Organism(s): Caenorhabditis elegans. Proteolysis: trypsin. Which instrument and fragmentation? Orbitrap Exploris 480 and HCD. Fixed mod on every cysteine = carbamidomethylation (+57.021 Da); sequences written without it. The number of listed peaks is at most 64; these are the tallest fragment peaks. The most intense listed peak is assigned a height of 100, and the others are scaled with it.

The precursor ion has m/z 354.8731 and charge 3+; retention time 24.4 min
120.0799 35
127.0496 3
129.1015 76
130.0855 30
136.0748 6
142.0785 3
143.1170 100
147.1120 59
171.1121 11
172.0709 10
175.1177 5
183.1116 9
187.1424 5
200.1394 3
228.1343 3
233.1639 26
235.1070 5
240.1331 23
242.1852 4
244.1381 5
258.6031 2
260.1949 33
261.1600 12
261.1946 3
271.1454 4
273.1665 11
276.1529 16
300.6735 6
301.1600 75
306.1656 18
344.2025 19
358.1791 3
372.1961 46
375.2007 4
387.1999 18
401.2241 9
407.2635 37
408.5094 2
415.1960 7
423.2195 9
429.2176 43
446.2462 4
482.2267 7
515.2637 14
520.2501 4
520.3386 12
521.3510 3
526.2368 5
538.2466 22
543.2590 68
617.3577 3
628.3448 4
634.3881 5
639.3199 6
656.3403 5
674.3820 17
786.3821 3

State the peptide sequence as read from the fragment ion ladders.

For precursor m/z 354.8731 and charge 3+: neutral mass 1061.597 Da.

y-ion series, C-terminus onward, starting at 19.018 (water plus a proton):
y1 147.1120: +128.0942 = K
y2 260.1949: +113.0829 = L/I
y3 407.2635: +147.0686 = F
y5 634.3881: +227.1246 = tentatively A + R, or L/I + N, or Q + V, order unknown
End of the y ladder to MH+: 428.22 = an unread stretch

b series | from N-terminus | start H+ (1.007):
b2 244.1381: +243.1308 = tentatively D + K, or R + S, order unknown
b3 301.1600: +57.0219 = G
b4 372.1961: +71.0361 = A
b5 429.2176: +57.0215 = G
b6 543.2590: +114.0414 = N
b7 656.3403: +113.0813 = L/I
Remaining mass between the last b ion and MH+ - H2O: 388.25 = an unread stretch

Partial sequence: <gap 243.1308>GAGNLFLK. L is written for L/I.

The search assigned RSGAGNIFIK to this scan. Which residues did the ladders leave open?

243.1308 = RS (calculated 243.133)
The peptide's calculated mass is 1061.598 Da.

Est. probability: 0.99
Fragment assignments:
ion	m/z
immonium F	120.0799
y1-H2O+	129.1015
y1-NH3+	130.0855
b3-H2O++	142.0785
y1+	147.1120
GN internal	172.0709
NI-CO internal	200.1394
NI internal	228.1343
IF-CO internal	233.1639
y2-H2O+	242.1852
b2+	244.1381
y2+	260.1949
IF internal	261.1600
a3+	273.1665
b3+	301.1600
a4+	344.2025
b4+	372.1961
NIF internal	375.2007
a5+	401.2241
y3+	407.2635
b5+	429.2176
a6+	515.2637
b6-NH3+	526.2368
b6+	543.2590
y5-NH3+	617.3577
a7+	628.3448
y5+	634.3881
b7-NH3+	639.3199
b7+	656.3403
y6-NH3+	674.3820
b8-NH3+	786.3821